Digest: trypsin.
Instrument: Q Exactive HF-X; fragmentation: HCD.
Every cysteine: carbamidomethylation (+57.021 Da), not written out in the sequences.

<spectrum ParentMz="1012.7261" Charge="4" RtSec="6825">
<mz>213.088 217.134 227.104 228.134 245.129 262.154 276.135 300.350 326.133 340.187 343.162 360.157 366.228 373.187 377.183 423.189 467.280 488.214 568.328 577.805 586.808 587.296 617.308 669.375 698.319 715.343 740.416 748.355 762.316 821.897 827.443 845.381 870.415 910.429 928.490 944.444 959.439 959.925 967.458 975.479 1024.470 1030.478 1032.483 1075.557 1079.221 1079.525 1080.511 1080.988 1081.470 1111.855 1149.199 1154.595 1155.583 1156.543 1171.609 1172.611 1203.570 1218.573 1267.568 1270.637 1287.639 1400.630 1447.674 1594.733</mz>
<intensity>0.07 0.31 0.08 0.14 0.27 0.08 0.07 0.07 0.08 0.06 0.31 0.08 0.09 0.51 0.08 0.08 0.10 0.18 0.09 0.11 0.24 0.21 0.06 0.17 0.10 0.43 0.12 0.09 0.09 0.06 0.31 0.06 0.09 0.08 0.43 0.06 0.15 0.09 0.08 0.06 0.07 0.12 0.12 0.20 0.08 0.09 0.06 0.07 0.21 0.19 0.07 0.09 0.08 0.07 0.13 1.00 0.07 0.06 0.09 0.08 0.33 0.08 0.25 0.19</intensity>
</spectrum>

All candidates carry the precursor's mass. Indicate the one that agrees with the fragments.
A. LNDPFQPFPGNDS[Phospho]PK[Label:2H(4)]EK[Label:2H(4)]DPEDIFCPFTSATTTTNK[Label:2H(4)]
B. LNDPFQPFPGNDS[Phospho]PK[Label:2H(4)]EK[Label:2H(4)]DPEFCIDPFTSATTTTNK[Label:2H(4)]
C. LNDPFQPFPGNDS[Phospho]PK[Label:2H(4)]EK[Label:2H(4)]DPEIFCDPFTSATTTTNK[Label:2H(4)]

Result: C, LNDPFQPFPGNDS[Phospho]PK[Label:2H(4)]EK[Label:2H(4)]DPEIFCDPFTSATTTTNK[Label:2H(4)].

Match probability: 99%
Assignments:
y3: 366.228
y4: 467.280
y5: 568.328
y6: 669.375
y7: 740.416
y8: 827.443
y9: 928.490
y10: 1075.557
y11: 1172.611
y11++: 586.808
y12: 1287.639
y13: 1447.674
y14: 1594.733
y17++: 967.458
y27+++: 1030.478
y29+++: 1111.855
y31+++: 1203.570
b2: 228.134
b3: 343.162
b6: 715.343
b24+++: 959.439
y11-H2O: 1154.595
y11-NH3: 1155.583
y11-H2O++: 577.805
y16-NH3++: 910.429
b3-NH3: 326.133
b4-NH3: 423.189
b6-NH3: 698.319
b21-H2O++: 1218.573
int. DP: 213.088
int. PF-CO: 217.134
int. PE: 227.104
int. PF: 245.129
int. FQ: 276.135
int. PEI: 340.187
int. DPF: 360.157
int. PFQ: 373.187
int. DPFQ: 488.214
int. PFQPF: 617.308
int. PEIFCD: 762.316